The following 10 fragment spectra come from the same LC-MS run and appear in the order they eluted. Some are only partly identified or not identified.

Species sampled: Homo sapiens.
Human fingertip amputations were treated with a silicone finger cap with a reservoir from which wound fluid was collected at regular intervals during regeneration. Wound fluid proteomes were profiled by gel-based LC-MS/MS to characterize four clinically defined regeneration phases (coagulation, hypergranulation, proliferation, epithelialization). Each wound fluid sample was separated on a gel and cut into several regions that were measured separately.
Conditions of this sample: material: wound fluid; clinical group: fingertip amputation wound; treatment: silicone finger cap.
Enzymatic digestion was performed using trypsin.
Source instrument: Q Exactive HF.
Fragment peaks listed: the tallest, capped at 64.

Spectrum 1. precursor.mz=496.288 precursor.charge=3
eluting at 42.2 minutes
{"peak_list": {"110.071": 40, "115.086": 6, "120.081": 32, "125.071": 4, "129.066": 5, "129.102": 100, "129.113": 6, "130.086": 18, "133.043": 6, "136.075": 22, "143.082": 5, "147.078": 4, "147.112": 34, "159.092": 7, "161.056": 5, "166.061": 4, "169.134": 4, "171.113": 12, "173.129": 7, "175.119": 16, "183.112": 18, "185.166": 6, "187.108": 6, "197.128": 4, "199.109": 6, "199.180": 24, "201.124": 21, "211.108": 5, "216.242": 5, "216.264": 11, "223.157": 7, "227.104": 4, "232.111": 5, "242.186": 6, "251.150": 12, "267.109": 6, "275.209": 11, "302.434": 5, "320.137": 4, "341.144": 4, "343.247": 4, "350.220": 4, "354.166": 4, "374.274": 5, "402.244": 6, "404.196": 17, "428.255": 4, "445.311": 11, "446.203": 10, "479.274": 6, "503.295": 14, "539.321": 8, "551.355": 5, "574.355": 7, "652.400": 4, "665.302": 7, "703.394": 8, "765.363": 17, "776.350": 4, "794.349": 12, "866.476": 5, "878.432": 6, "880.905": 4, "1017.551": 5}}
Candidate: EVLKSLNEEAVKK
Assignment confidence: very strong
Ions assigned:
y1	147.11
y2	275.21
y3	374.27
y4	445.31
y4++	223.16
y5	574.36
y6	703.39
y9	1017.55
y1-H2O	129.10
y1-NH3	130.09
b2-H2O	211.11
b5-H2O	539.32
b6-H2O	652.40
a2	201.12

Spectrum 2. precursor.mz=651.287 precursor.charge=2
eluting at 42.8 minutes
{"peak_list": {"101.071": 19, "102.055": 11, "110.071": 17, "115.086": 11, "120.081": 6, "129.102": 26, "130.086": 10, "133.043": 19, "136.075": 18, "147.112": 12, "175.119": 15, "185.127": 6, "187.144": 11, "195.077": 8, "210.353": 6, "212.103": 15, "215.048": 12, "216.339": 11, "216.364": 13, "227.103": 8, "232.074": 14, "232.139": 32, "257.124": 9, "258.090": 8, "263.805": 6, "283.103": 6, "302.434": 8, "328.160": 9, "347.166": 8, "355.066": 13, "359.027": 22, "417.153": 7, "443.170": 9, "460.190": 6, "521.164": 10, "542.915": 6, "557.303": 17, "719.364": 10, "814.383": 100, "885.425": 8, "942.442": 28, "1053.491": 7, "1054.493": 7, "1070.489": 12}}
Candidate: AC(+57.02)QGAPC(+57.02)PIDGR
Assignment confidence: strong
Ions assigned:
y1	175.12
y2	232.14
y3	347.17
y5	557.30
y7	814.38
y8	885.43
y9	942.44
b2	232.07
b4	417.15
internal QGA	257.12
internal PC(+57.02)	258.09
immonium Q	101.07
immonium C(cam)	133.04

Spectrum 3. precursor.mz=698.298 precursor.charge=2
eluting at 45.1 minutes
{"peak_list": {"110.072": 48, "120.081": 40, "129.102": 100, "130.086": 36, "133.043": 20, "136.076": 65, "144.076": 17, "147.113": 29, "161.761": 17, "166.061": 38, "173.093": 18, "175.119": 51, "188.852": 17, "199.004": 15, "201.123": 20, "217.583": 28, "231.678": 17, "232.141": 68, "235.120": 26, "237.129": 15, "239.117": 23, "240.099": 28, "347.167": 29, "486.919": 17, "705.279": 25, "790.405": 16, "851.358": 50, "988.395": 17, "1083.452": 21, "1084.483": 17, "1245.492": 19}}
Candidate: unknown

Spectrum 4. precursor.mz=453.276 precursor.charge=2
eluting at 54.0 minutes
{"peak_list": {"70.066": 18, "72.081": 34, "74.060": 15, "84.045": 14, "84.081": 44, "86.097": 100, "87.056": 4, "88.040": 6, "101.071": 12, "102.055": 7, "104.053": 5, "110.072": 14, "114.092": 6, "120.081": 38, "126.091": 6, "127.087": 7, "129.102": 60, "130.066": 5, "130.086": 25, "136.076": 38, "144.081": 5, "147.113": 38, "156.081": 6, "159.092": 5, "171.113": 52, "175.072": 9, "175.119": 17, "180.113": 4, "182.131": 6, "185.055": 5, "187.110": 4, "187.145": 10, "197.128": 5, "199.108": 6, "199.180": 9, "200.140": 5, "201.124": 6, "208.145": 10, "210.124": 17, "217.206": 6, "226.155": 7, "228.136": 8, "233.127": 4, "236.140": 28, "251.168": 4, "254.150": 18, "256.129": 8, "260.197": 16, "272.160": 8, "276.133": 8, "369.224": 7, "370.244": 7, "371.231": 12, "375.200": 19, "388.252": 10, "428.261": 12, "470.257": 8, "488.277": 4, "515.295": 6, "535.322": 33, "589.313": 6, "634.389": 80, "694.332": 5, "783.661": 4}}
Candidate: TVAVKM(+15.99)LK
Assignment confidence: very weak
Ions assigned:
y1	147.11
y2	260.20
y4	535.32
y5	634.39
b2	201.12
b3	272.16
b4	371.23
y1-H2O	129.10
y1-NH3	130.09
b3-H2O	254.15
a1	74.06
immonium V	72.08
immonium K-NH3	84.08
immonium L/I	86.10
immonium M	104.05

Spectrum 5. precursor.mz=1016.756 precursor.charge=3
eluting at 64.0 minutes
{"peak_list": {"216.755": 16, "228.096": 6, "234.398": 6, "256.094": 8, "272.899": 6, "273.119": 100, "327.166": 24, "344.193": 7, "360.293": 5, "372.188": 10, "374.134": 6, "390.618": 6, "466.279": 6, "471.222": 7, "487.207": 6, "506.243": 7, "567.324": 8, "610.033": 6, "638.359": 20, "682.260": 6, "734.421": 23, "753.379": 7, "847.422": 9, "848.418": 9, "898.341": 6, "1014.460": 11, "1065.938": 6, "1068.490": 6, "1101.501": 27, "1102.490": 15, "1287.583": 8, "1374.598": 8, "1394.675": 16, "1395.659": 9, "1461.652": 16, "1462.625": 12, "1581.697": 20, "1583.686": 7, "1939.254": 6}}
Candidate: no confident match

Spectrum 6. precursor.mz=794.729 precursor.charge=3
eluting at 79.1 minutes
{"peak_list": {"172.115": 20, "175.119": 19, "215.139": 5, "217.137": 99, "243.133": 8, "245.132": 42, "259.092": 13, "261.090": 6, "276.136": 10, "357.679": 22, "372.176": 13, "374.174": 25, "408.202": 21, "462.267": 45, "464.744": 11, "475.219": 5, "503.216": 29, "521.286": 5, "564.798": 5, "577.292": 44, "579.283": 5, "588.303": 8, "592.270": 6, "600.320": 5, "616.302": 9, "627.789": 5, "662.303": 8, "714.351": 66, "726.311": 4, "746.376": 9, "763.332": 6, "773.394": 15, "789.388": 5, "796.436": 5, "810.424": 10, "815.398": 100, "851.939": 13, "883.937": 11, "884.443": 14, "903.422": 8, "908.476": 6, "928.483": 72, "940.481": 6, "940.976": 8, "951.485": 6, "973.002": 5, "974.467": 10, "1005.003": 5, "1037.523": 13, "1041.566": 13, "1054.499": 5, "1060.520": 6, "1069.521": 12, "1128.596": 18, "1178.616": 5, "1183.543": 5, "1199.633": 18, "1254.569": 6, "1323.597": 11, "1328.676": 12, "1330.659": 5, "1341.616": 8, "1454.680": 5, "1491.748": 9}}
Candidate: MLEEIM(+15.99)KYEASILTHDSSIR
Assignment confidence: very strong
Ions assigned:
y1	175.12
y4	462.27
y5	577.29
y6	714.35
y6++	357.68
y7	815.40
y7++	408.20
y8	928.48
y8++	464.74
y9	1041.57
y9++	521.29
y10	1128.60
y10++	564.80
y11	1199.63
y11++	600.32
y12	1328.68
y13	1491.75
y13++	746.38
y14++	810.42
y15++	883.94
y16++	940.48
y17++	1005.00
y18++	1069.52
b2	245.13
b3	374.17
b4	503.22
b5	616.30
b6	763.33
b8	1054.50
b9	1183.54
b9++	592.27
b10	1254.57
b10++	627.79
b11	1341.62
b12	1454.68
y15-CH4SO++	851.94
y16-CH4SO++	908.48
y17-CH4SO++	973.00
y18-CH4SO++	1037.52
y18-H2O++	1060.52
b11-H2O	1323.60
b11-H2O++	662.30
a2	217.14
a4	475.22
a5	588.30
parent-CH4SO+++	773.39
internal LT	215.14
internal LE	243.13
internal EE	259.09
internal M(+15.99)K	276.14
internal LEE	372.18
y15++ M+1	884.44
y16++ M+1	940.98

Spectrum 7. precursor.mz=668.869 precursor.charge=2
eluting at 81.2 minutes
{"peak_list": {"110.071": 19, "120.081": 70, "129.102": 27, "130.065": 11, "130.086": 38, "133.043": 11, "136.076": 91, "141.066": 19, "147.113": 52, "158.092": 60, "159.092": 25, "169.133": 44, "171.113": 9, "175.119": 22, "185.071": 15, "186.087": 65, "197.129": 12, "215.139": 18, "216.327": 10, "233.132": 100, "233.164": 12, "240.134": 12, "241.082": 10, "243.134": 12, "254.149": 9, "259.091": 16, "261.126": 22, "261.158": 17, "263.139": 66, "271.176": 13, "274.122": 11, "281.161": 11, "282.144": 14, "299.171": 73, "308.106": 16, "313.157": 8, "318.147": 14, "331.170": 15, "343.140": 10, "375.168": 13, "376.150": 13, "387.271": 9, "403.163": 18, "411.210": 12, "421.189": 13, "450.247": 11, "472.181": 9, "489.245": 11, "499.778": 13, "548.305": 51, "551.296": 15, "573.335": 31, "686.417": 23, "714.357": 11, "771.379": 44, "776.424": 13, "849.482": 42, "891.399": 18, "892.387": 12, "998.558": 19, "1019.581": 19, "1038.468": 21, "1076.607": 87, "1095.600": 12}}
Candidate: M(+15.99)IGGLYLGELVR
Assignment confidence: very strong
Ions assigned:
y1	175.12
y3	387.27
y5	573.34
y6	686.42
y7	849.48
y9	1019.58
y10	1076.61
b2	261.13
b3	318.15
b4	375.17
y1-NH3	158.09
b2-CH4SO	197.13
b3-CH4SO	254.15
a2	233.13
immonium Y	136.08

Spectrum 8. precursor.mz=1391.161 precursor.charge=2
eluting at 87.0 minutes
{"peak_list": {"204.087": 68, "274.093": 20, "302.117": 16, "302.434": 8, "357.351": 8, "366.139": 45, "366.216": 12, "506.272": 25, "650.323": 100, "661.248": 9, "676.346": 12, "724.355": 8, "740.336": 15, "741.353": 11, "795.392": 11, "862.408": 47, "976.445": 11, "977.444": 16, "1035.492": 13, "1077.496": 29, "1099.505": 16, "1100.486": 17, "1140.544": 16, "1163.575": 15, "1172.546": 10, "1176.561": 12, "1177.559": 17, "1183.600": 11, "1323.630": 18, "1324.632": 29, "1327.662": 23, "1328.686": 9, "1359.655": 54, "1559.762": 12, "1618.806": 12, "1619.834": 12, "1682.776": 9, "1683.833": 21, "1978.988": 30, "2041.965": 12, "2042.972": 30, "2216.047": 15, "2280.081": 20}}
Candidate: YFKPGM(+15.99)PFDLM(+15.99)VFVTNPDGSPAYR
Assignment confidence: strong
Ions assigned:
y4	506.27
y6	650.32
y8	862.41
y9	976.45
y10	1077.50
y11	1176.56
y12	1323.63
y18	2041.97
b6	740.34
b6-CH4SO	676.35
b9-CH4SO	1035.49
internal PGM(+15.99)	302.12
y11 M+1	1177.56

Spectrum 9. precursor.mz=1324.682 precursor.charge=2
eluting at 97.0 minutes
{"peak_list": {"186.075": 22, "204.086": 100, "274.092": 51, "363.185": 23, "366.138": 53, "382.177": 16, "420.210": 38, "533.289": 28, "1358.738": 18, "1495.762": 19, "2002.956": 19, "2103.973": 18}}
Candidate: FFSLLSGSLNSHGLELNADILGTDK
Assignment confidence: strong
Ions assigned:
y3	363.19
y4	420.21
y5	533.29
y13	1358.74
y14	1495.76
b3	382.18
b19	2002.96

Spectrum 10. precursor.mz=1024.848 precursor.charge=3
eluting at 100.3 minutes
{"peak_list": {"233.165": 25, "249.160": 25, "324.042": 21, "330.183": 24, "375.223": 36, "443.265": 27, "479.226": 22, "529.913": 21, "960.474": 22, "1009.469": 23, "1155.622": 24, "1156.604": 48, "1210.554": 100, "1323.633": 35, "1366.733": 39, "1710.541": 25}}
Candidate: VVMLVIFGHC(+57.02)PLYGYISNVQEYDLDK
Assignment confidence: strong
Ions assigned:
y3	375.22
y8	1009.47
y10	1210.55
y11	1323.63
b3	330.18
b4	443.27
b10	1156.60
b12	1366.73